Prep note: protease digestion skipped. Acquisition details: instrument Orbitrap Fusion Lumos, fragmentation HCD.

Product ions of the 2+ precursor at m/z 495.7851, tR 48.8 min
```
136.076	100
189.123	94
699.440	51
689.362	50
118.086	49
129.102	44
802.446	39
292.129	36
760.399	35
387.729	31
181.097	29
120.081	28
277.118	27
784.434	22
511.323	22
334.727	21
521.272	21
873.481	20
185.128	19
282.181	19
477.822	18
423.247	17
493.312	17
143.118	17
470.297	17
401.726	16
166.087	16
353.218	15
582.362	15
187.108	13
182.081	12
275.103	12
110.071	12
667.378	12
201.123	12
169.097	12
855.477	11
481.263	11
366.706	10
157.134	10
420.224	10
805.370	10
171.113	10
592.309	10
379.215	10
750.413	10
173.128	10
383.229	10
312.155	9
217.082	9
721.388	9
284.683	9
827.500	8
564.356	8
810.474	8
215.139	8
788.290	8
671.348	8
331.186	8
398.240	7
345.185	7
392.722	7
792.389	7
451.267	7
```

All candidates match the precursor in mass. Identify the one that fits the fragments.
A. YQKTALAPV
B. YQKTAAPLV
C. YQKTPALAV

Answer C: YQKTPALAV. Number of matched b and y ions: 10 for A, 10 for B and 13 for C.

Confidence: near certain, 99%
Marked peaks: imm(Y) = 136.076, y2 = 189.123, y7 = 699.440, b6 = 689.362, y1 = 118.086, b7 = 802.446, b2 = 292.129, b7-H2O = 784.434, b4 = 521.272, b8 = 873.481, AL internal = 185.128, PAL internal = 282.181, y5 = 470.297, b7++ = 401.726, PALA internal = 353.218, b2-NH3 = 275.103, PA internal = 169.097, b8-H2O = 855.477, AL-CO internal = 157.134, b3 = 420.224, y2-H2O = 171.113, TPAL internal = 383.229, y8 = 827.500, y8-NH3 = 810.474, b6-H2O = 671.348, KTPA internal = 398.240, b6++ = 345.185, b7-H2O++ = 392.722